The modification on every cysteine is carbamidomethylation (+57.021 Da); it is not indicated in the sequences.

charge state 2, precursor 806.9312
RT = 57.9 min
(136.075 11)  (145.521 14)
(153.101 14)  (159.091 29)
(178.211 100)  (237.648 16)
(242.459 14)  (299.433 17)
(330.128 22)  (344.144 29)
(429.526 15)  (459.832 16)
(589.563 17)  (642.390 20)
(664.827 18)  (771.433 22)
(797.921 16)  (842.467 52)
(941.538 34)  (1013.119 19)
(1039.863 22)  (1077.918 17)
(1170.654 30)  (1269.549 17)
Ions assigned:
- b3, 330.128
- y6, 642.390
- y7, 771.433
- p-H2O^2+, 797.921
- y8, 842.467
- y9, 941.538
Top hit: EAELSAAVAELSPLGR
Certainty: 0.90
PTMs: none | Molecular formula: C69H117N19O25 | Mass error: +0.6 ppm | Intensity explained: 29% | Backbone bonds with an ion: 5 of 15 | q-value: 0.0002 | From protein: Rhamnolipids biosynthesis 3-oxoacyl-[acyl-carrier-protein] reductase (MSMEG_0121, A0QNP9) | Protein positions: 43-58

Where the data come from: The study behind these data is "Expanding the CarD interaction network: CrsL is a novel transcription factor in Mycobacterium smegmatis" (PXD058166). The sample was sourced from Mycolicibacterium smegmatis. Sample conditions: material: cells; genotype: wild type (untagged); time: stationary phase (24 h); medium: Middlebrook 7H9 with 0.2% glycerol and 0.05% Tween 80; extract: anti-FLAG immunoprecipitation eluate. Peptides were generated by digestion with trypsin. The instrument was Orbitrap Fusion Lumos, and the fragmentation method was HCD.